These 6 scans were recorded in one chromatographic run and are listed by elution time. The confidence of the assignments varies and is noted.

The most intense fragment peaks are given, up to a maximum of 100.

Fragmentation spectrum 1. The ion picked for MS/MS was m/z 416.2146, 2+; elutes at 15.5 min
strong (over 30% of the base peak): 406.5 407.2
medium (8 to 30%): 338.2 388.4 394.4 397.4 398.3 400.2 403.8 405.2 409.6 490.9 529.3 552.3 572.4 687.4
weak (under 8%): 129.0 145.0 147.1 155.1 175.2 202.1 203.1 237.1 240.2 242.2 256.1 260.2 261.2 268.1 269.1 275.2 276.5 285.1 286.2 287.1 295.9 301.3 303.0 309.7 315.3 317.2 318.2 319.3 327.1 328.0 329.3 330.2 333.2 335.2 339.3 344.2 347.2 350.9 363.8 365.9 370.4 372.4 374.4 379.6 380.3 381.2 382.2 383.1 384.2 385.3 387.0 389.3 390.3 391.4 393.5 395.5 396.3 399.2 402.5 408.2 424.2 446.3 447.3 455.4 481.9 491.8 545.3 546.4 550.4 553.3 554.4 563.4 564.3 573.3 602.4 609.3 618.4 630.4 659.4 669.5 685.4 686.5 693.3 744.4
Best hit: SGGTDPGLK
Est. probability: 85%
Annotated peaks: b2 145.0, y1 147.1, b3 202.1, y2 260.2, b4-H2O 285.1, y3 317.2, y4-H2O 396.3, b5-H2O 400.2, precursor-H2O++ 407.2, y5 529.3, y6 630.4, b8 685.4, b8 M+1 686.5, y7 687.4, y8 744.4

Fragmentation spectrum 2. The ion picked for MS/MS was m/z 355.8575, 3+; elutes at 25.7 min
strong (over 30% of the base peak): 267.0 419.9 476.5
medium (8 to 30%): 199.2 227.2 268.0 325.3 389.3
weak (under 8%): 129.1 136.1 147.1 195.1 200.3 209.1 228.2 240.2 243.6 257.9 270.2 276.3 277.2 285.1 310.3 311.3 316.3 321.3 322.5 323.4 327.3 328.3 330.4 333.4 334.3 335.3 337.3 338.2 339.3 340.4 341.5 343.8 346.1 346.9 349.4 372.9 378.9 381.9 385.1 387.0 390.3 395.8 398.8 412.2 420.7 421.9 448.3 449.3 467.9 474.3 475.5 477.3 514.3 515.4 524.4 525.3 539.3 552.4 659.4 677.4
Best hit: KQEQYIEK
Est. probability: 85%
Annotated peaks: Imm-Y 136.1, y3++ 195.1, b4++ 257.9, y2 276.3, b5++ 339.3, y3 389.3, y3 M+1 390.3, b6++ 395.8, b4 514.3, b4 M+1 515.4, y4 552.4, b5 677.4

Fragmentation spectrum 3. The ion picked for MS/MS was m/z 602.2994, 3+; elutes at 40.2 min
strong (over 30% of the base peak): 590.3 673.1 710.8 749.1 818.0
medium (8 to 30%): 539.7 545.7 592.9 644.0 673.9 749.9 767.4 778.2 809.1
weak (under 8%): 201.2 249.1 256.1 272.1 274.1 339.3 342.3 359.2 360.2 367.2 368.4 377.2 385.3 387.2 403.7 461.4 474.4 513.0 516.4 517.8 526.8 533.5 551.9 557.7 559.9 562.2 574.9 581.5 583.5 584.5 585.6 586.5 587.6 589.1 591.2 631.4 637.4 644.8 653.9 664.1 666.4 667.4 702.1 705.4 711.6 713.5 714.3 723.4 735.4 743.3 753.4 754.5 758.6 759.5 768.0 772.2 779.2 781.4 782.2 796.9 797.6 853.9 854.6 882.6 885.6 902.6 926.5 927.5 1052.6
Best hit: unassigned

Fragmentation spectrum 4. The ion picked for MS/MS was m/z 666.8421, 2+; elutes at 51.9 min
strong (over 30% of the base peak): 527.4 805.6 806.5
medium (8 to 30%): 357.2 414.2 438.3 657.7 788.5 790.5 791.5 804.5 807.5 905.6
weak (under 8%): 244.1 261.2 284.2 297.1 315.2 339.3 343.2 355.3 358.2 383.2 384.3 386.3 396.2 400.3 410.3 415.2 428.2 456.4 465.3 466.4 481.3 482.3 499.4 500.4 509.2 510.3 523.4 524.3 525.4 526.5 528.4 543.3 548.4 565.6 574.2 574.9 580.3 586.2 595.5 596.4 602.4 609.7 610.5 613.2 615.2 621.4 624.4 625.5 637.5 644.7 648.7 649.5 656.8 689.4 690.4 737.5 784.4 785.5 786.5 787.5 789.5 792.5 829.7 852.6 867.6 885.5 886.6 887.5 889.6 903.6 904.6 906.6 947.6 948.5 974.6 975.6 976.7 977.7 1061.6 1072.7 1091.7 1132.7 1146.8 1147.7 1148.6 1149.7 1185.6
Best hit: unassigned

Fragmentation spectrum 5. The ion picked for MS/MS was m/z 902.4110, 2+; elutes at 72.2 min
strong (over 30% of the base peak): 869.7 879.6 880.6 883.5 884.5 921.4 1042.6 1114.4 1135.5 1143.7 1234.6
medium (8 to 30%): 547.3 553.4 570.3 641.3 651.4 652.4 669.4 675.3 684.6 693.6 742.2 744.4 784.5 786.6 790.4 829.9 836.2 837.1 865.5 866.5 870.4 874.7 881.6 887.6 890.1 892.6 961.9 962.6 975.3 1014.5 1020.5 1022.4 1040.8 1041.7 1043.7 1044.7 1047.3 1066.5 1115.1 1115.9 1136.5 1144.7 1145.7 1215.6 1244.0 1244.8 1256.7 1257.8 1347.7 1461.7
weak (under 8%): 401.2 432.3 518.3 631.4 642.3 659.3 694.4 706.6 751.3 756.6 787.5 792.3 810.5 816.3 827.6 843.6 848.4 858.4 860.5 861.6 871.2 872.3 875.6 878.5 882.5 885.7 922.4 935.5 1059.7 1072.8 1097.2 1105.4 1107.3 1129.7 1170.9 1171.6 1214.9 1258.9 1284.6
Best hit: unassigned

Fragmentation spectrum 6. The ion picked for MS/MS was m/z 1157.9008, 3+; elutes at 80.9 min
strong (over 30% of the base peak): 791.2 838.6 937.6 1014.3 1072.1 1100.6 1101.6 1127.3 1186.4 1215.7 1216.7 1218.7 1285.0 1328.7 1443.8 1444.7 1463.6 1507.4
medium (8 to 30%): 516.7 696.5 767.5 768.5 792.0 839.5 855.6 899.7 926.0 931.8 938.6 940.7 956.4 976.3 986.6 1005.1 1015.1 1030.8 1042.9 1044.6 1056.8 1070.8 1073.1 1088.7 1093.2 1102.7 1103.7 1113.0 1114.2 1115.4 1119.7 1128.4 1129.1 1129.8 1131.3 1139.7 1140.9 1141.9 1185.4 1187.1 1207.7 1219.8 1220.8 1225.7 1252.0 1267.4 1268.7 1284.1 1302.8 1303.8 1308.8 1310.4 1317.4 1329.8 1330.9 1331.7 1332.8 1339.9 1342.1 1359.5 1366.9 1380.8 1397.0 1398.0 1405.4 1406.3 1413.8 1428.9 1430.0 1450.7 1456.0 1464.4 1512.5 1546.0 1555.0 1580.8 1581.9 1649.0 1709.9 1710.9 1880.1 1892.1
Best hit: no confident match

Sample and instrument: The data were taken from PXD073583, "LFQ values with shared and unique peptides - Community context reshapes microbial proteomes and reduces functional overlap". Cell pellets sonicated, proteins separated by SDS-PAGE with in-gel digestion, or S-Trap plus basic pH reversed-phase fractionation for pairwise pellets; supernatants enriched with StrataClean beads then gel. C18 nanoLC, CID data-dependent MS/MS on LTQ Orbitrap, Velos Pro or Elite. Experimental condition: medium: YCFA medium. Proteolysis was carried out with trypsin. Fragment ions were generated by CID. Low-resolution MS/MS; allow 0.5 m/z on fragment masses.